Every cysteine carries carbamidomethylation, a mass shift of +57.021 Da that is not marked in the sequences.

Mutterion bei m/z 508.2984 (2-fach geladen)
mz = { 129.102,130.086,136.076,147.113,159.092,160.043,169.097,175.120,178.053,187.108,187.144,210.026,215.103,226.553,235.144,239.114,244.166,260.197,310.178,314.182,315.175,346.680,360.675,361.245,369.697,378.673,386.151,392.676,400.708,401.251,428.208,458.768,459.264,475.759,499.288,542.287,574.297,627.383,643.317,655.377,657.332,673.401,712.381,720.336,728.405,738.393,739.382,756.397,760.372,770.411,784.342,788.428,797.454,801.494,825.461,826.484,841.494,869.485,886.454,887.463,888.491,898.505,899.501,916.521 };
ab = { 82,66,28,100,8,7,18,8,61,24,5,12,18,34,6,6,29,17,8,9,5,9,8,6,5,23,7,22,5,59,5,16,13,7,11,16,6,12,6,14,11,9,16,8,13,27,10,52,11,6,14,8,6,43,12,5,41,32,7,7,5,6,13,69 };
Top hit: VDGNRITIK 95%
Modified residues: none
Chemical formula: C43H78N14O14
Explained intensity: 56%
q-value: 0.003
Protein match: Dipeptidase, putative (Ferpe_1227, H9UCS2)
Location: 253-261
Neutral mass: 1014.582 Da
Order taken from the database: G3-I6
Matched peaks:
y1 147.113
y2 260.197
y3 361.245
y7 801.494
y7^2 401.251
y8 916.521
y8^2 458.768
b2 215.103
b7 756.397
b8 869.485
y1-18 129.102
y1-17 130.086
y8-18 898.505
y8-17 899.501
b7-18 738.393
b7-18^2 369.697
a2 187.108
a7 728.405
a8 841.494

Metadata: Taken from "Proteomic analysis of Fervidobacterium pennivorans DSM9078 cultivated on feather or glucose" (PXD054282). Derived from Fervidobacterium pennivorans DSM 9078. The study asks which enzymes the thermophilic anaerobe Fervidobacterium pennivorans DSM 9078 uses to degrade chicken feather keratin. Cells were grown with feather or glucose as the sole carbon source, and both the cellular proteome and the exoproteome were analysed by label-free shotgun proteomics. Enzymatic digestion was performed using trypsin. The peptides were measured on Orbitrap Exploris 480.